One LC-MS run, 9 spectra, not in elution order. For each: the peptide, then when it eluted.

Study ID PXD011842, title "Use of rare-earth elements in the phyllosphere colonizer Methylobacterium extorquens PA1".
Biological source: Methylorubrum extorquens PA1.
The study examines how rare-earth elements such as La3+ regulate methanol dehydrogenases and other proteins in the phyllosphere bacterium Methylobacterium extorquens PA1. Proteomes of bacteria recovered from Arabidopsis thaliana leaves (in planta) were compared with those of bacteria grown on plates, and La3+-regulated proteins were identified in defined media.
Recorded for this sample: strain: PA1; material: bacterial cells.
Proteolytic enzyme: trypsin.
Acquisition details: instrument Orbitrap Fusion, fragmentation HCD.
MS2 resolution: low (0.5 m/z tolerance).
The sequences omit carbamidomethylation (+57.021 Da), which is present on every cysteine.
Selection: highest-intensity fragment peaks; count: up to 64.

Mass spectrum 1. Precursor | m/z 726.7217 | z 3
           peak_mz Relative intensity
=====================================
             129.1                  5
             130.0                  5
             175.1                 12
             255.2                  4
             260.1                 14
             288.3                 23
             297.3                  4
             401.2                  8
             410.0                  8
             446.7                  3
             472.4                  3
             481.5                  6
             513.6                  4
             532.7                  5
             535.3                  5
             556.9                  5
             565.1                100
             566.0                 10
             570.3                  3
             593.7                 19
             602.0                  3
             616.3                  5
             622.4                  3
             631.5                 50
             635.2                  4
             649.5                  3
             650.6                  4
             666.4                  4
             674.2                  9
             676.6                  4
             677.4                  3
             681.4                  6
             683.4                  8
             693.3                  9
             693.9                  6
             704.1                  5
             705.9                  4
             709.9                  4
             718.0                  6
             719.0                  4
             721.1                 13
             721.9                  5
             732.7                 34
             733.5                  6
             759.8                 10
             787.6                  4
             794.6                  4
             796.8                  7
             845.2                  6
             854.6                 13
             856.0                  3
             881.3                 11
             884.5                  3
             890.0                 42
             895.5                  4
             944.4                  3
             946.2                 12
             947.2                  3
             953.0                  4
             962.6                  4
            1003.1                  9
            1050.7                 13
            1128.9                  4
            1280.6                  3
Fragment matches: y1 at 175.1, y4 at 513.6, y10 at 1128.9, y10^2 at 565.1, y11^2 at 622.4, y12^2 at 704.1, y13^2 at 732.7, y14^2 at 796.8, y16^2 at 890.0, y16^3 at 593.7, y17^2 at 946.2, y17^3 at 631.5, y18^3 at 693.3, b2 at 288.3, b3 at 401.2, b4 at 472.4, b9 at 1050.7, a2 at 260.1, precursor-H2O^3 at 721.1
Potential peptides: {"TWLADKGYDPAYGARPLKR": "near certain"}
Elution time: 43.5 minutes

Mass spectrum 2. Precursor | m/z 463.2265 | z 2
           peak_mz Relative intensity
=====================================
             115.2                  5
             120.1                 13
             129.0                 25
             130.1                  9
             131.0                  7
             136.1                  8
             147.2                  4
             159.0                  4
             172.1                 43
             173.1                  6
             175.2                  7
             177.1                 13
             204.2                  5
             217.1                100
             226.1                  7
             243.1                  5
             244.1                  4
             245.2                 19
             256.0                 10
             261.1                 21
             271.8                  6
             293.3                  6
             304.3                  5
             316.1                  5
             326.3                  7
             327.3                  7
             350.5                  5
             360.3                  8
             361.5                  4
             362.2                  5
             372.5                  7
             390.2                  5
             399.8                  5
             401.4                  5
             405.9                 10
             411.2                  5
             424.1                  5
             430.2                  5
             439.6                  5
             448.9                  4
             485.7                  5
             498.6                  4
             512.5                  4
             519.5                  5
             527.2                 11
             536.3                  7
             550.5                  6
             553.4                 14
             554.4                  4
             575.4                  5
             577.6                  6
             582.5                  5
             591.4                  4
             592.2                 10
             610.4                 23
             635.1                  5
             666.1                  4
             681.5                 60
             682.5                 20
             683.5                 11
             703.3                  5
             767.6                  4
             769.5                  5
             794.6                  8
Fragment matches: y1 at 147.2, y2 at 261.1, y3 at 390.2, y4 at 553.4, y5 at 610.4, y6 at 681.5, y7 at 794.6, b2 at 245.2, y5-H2O at 592.2, a2 at 217.1, imm Y at 136.1, y4 M+1 at 554.4, y6 M+1 at 682.5
Potential peptides: {"MIAGYENK": "near certain"}
Elution time: 23.7 minutes

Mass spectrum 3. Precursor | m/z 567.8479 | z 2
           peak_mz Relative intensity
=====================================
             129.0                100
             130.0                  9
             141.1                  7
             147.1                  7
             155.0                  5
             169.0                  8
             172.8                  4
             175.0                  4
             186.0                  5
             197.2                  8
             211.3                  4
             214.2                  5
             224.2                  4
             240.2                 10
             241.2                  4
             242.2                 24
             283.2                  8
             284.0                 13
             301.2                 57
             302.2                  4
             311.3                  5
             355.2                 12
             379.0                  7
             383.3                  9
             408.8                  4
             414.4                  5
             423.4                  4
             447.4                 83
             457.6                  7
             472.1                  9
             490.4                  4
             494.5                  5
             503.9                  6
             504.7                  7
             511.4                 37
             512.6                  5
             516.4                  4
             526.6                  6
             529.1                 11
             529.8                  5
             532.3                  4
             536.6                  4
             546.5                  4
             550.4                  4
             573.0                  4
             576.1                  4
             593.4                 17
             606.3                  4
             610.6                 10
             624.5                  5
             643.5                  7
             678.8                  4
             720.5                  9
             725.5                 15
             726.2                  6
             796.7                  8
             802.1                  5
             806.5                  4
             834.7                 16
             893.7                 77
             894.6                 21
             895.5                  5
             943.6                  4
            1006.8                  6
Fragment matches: y1 at 147.1, y3 at 301.2, y4 at 414.4, y5 at 511.4, y6 at 610.6, y7 at 725.5, y9 at 893.7, y9^2 at 447.4, y10 at 1006.8, b2 at 242.2, b6 at 624.5, b8 at 834.7, y1-H2O at 129.0, y3-H2O at 283.2, y6-NH3 at 593.4, b2-H2O at 224.2, b6-H2O at 606.3, a2 at 214.2, a3 at 311.3, y9 M+1 at 894.6
Potential peptides: {"KLPADVPLPGK": "near certain"}
Elution time: 44.3 minutes

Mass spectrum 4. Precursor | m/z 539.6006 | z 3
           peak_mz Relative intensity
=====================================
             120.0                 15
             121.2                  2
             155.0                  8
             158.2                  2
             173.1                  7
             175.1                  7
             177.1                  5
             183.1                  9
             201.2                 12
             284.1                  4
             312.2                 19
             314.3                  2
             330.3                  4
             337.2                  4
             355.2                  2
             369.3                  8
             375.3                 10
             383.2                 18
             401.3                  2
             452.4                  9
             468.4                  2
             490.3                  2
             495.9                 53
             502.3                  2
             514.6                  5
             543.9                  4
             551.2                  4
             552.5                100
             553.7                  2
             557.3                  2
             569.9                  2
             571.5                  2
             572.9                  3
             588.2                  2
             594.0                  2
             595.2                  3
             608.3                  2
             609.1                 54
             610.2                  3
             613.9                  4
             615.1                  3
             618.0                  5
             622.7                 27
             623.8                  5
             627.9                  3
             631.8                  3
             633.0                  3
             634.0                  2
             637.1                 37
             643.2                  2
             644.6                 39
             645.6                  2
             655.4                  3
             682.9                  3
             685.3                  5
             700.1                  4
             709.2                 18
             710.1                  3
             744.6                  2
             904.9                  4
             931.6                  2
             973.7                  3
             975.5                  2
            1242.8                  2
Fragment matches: y1 at 175.1, y3 at 375.3, y4 at 490.3, y8^2 at 452.4, y9^2 at 495.9, y10^2 at 552.5, y11^2 at 609.1, y12^2 at 644.6, y13^2 at 709.2, y14^2 at 744.6, b2 at 201.2, b3 at 330.3, b4 at 401.3, b12 at 1242.8, b2-H2O at 183.1, b3-H2O at 312.2, b4-H2O at 383.2, a2 at 173.1
Potential peptides: {"EAEAIISGAREDAER": "near certain"}
Elution time: 35.9 minutes

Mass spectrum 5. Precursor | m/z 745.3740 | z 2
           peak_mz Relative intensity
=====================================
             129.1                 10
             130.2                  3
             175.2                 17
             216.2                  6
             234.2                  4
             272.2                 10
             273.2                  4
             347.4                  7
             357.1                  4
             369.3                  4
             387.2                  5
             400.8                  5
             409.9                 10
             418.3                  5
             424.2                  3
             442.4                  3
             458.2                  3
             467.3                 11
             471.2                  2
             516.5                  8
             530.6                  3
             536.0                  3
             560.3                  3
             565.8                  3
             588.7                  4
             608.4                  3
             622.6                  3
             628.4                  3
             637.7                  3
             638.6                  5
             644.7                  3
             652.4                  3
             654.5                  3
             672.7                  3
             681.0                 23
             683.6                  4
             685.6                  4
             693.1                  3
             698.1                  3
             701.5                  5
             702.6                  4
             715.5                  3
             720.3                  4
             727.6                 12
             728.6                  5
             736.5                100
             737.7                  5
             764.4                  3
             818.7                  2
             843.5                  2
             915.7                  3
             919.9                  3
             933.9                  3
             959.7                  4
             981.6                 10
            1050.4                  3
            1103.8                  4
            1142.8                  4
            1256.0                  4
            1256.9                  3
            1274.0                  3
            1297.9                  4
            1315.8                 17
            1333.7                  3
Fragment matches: y1 at 175.2, y3 at 387.2, y6^2 at 409.9, y7^2 at 467.3, y11^2 at 652.4, y12^2 at 681.0, b5 at 442.4, b10 at 1103.8, b12 at 1315.8, y2-H2O at 272.2, y3-H2O at 369.3, y7-H2O at 915.7, b5-H2O at 424.2, precursor-H2O^2 at 736.5
Potential peptides: {"EGAAIDDFKRPDR": "near certain"}
Elution time: 29.0 minutes

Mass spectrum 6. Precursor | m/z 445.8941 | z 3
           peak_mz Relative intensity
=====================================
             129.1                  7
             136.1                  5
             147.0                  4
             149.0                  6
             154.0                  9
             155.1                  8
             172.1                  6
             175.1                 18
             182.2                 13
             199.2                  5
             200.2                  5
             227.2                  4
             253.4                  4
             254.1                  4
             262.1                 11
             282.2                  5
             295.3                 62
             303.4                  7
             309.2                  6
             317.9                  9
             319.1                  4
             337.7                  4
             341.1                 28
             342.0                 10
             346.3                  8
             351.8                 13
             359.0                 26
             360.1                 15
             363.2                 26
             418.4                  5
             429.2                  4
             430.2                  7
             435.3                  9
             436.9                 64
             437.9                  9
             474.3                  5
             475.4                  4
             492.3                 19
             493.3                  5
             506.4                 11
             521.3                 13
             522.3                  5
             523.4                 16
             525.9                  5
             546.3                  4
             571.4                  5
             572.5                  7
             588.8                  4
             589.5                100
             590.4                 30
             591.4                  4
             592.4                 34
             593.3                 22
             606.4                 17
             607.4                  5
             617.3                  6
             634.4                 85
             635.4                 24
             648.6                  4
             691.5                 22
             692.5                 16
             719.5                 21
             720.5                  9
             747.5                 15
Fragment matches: y1 at 175.1, y2 at 262.1, y3 at 363.2, y3^2 at 182.2, y4 at 492.3, y5 at 589.5, y5^2 at 295.3, y6^2 at 351.8, b3 at 435.3, b4 at 506.4, b5 at 634.4, b5^2 at 317.9, b6 at 747.5, y3-NH3 at 346.3, y4-H2O at 474.3, y4 M+1 at 493.3, y5 M+1 at 590.4, b5 M+1 at 635.4
Potential peptides: {"YRDAQIPETSR": "near certain"}
Elution time: 22.4 minutes

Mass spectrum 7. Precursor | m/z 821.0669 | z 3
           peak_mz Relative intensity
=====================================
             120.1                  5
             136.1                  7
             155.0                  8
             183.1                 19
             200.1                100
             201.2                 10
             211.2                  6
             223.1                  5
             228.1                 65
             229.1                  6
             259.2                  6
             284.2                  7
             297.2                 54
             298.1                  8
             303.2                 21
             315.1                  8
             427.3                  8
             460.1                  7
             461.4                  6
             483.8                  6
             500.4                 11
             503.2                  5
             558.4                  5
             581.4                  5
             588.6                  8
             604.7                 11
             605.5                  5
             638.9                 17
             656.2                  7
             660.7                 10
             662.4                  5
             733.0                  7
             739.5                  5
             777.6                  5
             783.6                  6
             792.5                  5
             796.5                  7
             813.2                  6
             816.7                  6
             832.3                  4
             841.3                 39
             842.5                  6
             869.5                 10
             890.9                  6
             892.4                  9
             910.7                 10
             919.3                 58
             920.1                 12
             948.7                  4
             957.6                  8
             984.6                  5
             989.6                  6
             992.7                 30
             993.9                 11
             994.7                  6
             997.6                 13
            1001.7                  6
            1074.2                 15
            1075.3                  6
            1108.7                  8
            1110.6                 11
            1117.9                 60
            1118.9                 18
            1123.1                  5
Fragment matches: y3 at 303.2, y8 at 869.5, y9 at 997.6, y10 at 1110.6, y14^2 at 783.6, y15^2 at 841.3, y17^2 at 919.3, y18^2 at 992.7, y19^2 at 1074.2, y20^2 at 1117.9, b2 at 228.1, b3 at 315.1, b13^2 at 733.0, b2-NH3 at 211.2, b3-H2O at 297.2, a2 at 200.1, b20^2 or y20-H2O^2 at 1108.7, imm F at 120.1, imm Y at 136.1
Potential peptides: {"NLSYFGVDLDQVLQHQGEDGAR": "near certain"}
Elution time: 88.2 minutes

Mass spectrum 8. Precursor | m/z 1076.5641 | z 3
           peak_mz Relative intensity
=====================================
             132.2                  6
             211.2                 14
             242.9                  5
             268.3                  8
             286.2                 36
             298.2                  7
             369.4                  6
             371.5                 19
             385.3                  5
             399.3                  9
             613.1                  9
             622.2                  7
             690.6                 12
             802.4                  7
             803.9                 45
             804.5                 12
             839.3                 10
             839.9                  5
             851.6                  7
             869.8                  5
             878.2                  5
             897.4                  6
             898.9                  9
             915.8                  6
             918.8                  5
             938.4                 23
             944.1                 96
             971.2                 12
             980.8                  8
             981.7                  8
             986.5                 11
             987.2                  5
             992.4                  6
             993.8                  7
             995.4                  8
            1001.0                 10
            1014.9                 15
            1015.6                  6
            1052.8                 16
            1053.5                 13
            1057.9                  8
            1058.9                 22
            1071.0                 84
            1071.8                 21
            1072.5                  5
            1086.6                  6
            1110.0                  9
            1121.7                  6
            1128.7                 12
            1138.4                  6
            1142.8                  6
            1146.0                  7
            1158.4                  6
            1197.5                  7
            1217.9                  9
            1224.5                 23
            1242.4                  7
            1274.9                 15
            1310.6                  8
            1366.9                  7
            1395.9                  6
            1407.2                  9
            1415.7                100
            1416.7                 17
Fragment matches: y8 at 802.4, y10 at 986.5, y12 at 1128.7, y14^2 at 690.6, y16^2 at 803.9, y21^2 at 1052.8, y22^2 at 1110.0, y25^2 at 1274.9, y26^2 at 1310.6, y27^2 at 1366.9, y28^2 at 1415.7, y28^3 at 944.1, y30^3 at 1001.0, b3 at 286.2, b4 at 399.3, b19^2 at 993.8, b22^2 at 1121.7, y9-H2O at 897.4, y20-H2O^2 at 987.2, b2-H2O at 211.2, b17-H2O^2 at 851.6, precursor-H2O^3 at 1071.0
Potential peptides: {"EVGLPLATLDDLRGGDPEHNAAALGAVLEGTR": "near certain"}
Elution time: 96.1 minutes

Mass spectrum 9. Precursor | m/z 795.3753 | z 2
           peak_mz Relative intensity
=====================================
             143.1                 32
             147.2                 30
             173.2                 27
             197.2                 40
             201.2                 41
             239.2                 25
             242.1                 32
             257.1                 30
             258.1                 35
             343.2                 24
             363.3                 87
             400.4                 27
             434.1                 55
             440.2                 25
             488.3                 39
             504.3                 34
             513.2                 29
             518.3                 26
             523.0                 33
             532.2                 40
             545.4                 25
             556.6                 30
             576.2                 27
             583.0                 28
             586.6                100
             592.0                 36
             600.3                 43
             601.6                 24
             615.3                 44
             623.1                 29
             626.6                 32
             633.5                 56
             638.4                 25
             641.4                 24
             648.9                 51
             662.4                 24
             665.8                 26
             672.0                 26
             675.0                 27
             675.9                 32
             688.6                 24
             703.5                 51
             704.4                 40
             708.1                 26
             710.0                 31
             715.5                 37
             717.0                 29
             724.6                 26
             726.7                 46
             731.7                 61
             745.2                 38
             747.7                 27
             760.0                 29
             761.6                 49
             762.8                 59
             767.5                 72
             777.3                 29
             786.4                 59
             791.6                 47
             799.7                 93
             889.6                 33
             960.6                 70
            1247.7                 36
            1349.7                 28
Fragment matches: y1 at 147.2, y3 at 363.3, y6 at 633.5, y7 at 761.6, y8 at 889.6, y9 at 960.6, y12 at 1247.7, y13^2 at 675.0, y14^2 at 724.6, y15^2 at 760.0, b2 at 143.1, b4 at 343.2, b5 at 400.4, y5-NH3 at 545.4, precursor-H2O^2 at 786.4
Potential peptides: {"AAVTGDDAQQAQASEK": "near certain"}
Elution time: 18.0 minutes